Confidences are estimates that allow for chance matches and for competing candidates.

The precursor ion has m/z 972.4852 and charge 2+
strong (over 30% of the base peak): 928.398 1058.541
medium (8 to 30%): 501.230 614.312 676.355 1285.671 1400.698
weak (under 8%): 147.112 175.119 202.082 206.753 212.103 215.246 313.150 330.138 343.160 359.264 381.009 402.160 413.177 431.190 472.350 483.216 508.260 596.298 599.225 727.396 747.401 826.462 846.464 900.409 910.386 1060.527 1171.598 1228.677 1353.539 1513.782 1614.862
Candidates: {"NSQTIDGGLPDVAPAFWR": "99%"}
Chemical formula: C87H130N24O27 | Monoisotopic mass: 1942.9537 Da | Matched intensity: 33% | Cleavages seen: 11 of 17 | From protein: alpha-L-rhamnosidase (Fjoh_4080, A5FCI1)
Peak annotations: 175.119 y1 +R; 508.260 y3 +FW; 676.355 y5 +PA; 747.401 y6 +A; 846.464 y7 +V; 1058.541 y9 +PD; 1285.671 y12 +GGL; 1400.698 y13 +D; 1513.782 y14 +I; 202.082 b2 +NS; 330.138 b3 +Q; 431.190 b4 +T; 413.177 b4-H2O; 343.160 int(IDGG)

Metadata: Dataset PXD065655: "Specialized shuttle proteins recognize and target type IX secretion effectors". The sample was sourced from Flavobacterium johnsoniae. Sample details: strain: CJ1827 (streptomycin-resistant derivative of ATCC 17061); material: cell lysate; medium: Casitone Yeast Extract (CYE); extract: anti-GFP co-immunoprecipitation after DSSO cross-linking. Proteolysis was carried out with trypsin. Instrument | Q Exactive Plus. Fragment peaks have been charge-reduced to 1+ wherever their charge could be determined.